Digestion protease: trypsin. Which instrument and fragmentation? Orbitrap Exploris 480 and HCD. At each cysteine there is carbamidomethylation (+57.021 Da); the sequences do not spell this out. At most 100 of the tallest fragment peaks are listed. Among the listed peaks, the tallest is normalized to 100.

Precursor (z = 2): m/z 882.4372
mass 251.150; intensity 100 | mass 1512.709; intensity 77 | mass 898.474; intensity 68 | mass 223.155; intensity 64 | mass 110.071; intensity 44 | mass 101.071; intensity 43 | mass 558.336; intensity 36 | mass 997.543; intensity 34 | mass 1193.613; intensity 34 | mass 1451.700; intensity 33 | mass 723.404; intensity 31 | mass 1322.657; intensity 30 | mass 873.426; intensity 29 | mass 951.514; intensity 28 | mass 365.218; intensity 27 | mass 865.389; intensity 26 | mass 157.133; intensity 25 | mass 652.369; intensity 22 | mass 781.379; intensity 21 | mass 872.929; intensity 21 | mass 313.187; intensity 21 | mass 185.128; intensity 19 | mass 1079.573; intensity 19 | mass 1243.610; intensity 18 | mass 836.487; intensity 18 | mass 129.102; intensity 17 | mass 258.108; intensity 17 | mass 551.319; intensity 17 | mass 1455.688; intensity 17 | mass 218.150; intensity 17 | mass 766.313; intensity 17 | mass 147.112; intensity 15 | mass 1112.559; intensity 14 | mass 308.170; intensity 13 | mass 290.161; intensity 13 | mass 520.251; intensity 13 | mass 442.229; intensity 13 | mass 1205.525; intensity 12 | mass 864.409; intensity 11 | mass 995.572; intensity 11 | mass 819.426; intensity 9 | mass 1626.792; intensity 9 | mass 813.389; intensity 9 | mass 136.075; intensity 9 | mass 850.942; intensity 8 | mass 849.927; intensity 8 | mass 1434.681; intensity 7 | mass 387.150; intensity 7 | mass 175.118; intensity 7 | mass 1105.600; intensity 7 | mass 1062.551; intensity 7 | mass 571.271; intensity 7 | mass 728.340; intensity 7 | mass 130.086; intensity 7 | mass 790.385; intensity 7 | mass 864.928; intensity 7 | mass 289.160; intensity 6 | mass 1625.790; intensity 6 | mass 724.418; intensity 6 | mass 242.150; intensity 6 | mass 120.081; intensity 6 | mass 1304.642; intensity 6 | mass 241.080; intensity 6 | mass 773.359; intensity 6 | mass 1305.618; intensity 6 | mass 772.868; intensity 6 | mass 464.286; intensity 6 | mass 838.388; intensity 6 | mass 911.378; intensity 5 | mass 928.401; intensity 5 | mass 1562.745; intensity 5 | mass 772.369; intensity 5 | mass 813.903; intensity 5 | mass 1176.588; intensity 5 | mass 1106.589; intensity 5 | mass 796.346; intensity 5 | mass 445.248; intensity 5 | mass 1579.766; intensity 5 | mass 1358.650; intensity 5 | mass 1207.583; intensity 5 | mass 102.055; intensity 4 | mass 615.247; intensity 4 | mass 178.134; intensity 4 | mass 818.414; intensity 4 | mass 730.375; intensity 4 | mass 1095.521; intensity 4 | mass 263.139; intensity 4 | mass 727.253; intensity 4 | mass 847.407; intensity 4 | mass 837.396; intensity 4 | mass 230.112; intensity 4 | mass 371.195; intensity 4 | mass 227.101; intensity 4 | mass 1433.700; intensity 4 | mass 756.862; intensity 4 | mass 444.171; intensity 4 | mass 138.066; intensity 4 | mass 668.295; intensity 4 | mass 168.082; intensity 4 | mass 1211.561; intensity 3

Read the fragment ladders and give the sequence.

Charge 2+ and m/z 882.4372 put the neutral mass of the precursor at 1762.860 Da.

Beginning at water plus a proton (19.018), read the y ions from the C-terminus:
y1 147.112: +128.094 = K
y2 218.150: +71.038 = A
y3 365.218: +147.068 = F
y4 464.286: +99.068 = V
y5 551.319: +87.033 = S
y6 652.369: +101.050 = T
y7 723.404: +71.035 = A
y8 836.487: +113.083 = L/I
y9 951.514: +115.027 = D
y10 1079.573: +128.059 = Q
y11 1193.613: +114.040 = N
y12 1322.657: +129.044 = E
y13 1451.700: +129.043 = E
y14 1579.766: +128.066 = Q
Spacing between the final y ion and MH+: 184.10 = a gap, perhaps P + S

Beginning at a proton (1.007), read the b ions from the N-terminus:
b2 185.128: +184.121 = a gap, perhaps A + L/I
b3 313.187: +128.059 = Q
b4 442.229: +129.042 = E
b5 571.271: +129.042 = E
b? 928.401: +357.130 = a stretch of undetermined residues

These steps get as far as [184.121 Da]QEENQDLATSVFAK, leaving the gaps open. L = Leu or Ile.

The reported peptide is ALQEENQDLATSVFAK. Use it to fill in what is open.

- AL: calculated 184.121, observed 184.121
Peptide mass: 1762.874 Da (calculated).

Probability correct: 90%
Assignments: {"y1": 147.112, "y2": 218.150, "y3": 365.218, "y4": 464.286, "y5": 551.319, "y6": 652.369, "y7": 723.404, "y8": 836.487, "y9": 951.514, "y10": 1079.573, "y11": 1193.613, "y12": 1322.657, "y13": 1451.700, "y14": 1579.766, "y14^2+": 790.385, "b2": 185.128, "b3": 313.187, "b4": 442.229, "b5": 571.271, "b8": 928.401, "y1-18": 129.102, "y1-17": 130.086, "y10-17": 1062.551, "y11-17": 1176.588, "y12-18": 1304.642, "y13-18": 1433.700, "y13-17": 1434.681, "y14-17": 1562.745, "y14-18^2+": 781.379, "b7-17": 796.346, "b8-17": 911.378, "a2": 157.133, "int. LQE": 371.195, "int. QEE": 387.150, "imm(Q)": 101.071, "imm(E)": 102.055, "imm(F)": 120.081}
Another precursor seems to contribute: HLGPDMDVPAGDIGVGGR (2+, m/z 881.93): y1 175.118, b2 251.150, y3 289.160, b3 308.170, y5 445.248, b5 520.251, y6 558.336, b7 766.313, b8 865.389, y10 898.474, y11 997.543, b12 1205.525, y13 1243.610, y15 1455.688, y16 1512.709, y17 1625.790